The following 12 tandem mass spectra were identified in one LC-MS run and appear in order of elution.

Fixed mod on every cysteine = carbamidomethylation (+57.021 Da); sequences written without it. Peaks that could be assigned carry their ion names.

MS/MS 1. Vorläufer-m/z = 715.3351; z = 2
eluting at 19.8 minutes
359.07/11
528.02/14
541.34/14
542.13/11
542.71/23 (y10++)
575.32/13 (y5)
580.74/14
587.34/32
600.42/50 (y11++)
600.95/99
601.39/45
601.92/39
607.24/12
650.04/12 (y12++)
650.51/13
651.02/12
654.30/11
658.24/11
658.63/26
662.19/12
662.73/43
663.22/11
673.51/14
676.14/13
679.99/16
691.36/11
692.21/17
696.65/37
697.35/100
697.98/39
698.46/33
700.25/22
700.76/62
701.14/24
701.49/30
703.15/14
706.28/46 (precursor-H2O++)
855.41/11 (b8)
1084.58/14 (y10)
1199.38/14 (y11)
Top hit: MVDGSYSDDKGKK
Est. probability: 0.90

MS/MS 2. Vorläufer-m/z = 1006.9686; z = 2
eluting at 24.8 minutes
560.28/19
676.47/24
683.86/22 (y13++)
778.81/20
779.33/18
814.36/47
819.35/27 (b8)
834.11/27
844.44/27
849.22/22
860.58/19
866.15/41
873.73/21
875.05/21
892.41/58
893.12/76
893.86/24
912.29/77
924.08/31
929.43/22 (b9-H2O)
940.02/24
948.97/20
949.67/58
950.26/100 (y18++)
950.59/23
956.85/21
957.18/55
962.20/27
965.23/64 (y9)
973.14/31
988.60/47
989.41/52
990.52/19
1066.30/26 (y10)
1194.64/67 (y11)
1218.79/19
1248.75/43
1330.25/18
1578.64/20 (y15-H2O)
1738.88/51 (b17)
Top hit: [Acetyl]-ATTTTEATKTSSTNGEDQK
Est. probability: 0.90

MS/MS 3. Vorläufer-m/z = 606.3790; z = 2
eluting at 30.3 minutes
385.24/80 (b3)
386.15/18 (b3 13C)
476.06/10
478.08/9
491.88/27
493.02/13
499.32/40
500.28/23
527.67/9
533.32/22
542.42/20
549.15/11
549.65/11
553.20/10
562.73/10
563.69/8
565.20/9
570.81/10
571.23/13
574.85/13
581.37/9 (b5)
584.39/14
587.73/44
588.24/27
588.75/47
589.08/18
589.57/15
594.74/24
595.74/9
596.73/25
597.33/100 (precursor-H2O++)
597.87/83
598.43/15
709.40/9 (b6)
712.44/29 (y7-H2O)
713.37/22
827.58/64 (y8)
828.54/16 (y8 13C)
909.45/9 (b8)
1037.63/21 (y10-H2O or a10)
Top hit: RLDPVKVTGVK
Est. probability: 0.99

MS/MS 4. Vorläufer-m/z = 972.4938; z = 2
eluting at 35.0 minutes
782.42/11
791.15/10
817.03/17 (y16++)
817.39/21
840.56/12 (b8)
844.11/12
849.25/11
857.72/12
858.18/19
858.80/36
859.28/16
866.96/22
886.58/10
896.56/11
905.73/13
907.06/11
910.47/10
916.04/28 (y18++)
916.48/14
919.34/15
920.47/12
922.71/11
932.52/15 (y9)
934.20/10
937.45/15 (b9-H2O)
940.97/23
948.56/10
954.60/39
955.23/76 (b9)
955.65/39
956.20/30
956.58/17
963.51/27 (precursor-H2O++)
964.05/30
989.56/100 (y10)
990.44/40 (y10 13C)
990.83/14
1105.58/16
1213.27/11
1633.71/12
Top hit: IVVSSCGHDGPFGATGVKR
Est. probability: 0.90

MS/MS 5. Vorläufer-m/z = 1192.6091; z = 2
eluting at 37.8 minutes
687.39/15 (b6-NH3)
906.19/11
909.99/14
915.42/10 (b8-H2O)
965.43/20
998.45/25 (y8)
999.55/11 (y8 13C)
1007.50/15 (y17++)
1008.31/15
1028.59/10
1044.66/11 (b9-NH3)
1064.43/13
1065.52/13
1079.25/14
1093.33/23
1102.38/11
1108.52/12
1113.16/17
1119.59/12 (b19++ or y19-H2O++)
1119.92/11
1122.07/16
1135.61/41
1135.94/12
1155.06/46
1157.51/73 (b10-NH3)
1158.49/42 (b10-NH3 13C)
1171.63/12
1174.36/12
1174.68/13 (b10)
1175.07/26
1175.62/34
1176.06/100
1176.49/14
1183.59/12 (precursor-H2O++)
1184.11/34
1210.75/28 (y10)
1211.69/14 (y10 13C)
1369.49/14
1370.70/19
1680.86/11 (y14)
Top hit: QQNPVHTQQLPDKCYTLSVK
Est. probability: 0.90

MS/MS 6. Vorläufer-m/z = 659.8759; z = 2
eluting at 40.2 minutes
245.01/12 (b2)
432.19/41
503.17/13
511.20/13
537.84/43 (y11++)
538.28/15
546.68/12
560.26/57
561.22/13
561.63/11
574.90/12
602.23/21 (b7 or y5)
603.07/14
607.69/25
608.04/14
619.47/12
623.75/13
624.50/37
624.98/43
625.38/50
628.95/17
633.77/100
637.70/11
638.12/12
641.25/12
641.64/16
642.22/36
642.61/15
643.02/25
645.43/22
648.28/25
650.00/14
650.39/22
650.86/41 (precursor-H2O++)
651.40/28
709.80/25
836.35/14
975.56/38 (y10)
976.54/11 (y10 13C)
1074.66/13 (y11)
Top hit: MLVGGSGDIKLTK
Est. probability: 0.90

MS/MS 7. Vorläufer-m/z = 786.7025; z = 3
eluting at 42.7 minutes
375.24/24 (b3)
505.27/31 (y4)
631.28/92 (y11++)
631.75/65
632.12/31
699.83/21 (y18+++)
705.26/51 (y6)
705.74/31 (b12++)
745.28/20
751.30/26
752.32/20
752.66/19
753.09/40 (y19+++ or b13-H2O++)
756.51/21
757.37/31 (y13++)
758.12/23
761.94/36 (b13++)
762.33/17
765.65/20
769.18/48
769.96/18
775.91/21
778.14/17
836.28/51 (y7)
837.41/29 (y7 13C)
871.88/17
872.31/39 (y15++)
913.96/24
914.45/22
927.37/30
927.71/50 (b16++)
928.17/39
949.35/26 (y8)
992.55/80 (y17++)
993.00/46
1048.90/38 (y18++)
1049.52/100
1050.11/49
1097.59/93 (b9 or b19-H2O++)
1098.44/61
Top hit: TCLLQNDHDPSKLMAETPCK
Est. probability: 0.90

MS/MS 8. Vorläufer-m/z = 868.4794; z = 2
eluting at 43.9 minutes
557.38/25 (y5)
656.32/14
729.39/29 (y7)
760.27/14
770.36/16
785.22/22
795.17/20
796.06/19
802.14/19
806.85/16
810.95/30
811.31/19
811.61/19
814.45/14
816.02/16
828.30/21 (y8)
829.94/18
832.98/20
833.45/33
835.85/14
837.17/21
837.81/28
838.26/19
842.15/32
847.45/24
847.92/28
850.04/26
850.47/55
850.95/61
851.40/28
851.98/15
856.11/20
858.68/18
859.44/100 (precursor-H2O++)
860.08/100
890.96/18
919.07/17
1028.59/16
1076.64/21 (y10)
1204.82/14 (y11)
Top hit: QKFQQTFVTAPATLR
Est. probability: 0.90

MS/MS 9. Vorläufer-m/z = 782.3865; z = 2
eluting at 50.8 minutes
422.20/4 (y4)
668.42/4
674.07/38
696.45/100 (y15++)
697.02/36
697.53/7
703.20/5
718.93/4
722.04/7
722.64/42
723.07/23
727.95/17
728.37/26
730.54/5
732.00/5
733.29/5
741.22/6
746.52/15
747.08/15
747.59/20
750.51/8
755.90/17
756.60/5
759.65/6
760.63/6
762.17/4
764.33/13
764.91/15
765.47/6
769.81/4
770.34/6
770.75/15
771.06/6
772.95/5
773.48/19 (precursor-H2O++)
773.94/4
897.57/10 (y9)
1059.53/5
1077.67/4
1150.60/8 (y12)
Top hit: GDPGSGPVSIFGASTSK
Est. probability: 0.90

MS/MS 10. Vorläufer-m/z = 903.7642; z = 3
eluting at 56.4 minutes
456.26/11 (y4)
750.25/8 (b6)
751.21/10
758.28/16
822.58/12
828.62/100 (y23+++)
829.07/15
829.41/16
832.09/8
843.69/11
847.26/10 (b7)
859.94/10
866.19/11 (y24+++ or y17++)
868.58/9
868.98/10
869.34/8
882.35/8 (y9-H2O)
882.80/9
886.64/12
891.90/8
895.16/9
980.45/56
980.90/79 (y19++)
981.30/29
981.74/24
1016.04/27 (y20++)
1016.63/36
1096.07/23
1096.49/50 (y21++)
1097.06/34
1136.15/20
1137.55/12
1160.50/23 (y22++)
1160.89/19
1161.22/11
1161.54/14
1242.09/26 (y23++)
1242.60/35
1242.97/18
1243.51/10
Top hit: LLYECAPMSFIVEQAGGKGSDGHSR
Est. probability: 0.90

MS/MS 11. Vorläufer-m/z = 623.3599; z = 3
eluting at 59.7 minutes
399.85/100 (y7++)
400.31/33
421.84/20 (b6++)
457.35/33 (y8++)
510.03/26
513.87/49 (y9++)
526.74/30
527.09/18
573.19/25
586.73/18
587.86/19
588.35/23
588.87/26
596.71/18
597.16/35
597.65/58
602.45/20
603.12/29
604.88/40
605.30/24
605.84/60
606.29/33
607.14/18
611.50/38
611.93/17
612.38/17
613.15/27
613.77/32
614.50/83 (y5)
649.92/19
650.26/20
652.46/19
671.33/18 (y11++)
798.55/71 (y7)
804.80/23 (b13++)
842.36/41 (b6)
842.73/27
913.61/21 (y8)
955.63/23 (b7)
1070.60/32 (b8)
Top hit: QRLEWEIDPSKLIIK
Est. probability: 0.90

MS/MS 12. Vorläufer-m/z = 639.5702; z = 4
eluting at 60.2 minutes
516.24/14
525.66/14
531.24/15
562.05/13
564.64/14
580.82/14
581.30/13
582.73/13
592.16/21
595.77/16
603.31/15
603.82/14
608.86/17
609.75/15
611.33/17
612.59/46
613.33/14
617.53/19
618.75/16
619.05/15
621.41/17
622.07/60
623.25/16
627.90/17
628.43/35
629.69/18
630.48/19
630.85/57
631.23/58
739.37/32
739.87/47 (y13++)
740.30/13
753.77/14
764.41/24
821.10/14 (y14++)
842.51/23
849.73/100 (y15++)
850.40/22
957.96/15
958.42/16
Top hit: NKLTGQSEGYGFIEFVSHSVAER
Est. probability: 0.90

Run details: Material from Arabidopsis thaliana was analysed. Sample details: strain: Col-0; material: seedlings; time: 12 days growth; extract: Strep-Tactin affinity purification of TST-AGO1 complexes. Digestion: trypsin. Acquired on Orbitrap Fusion with CID. Fragment tolerance: 0.5 m/z.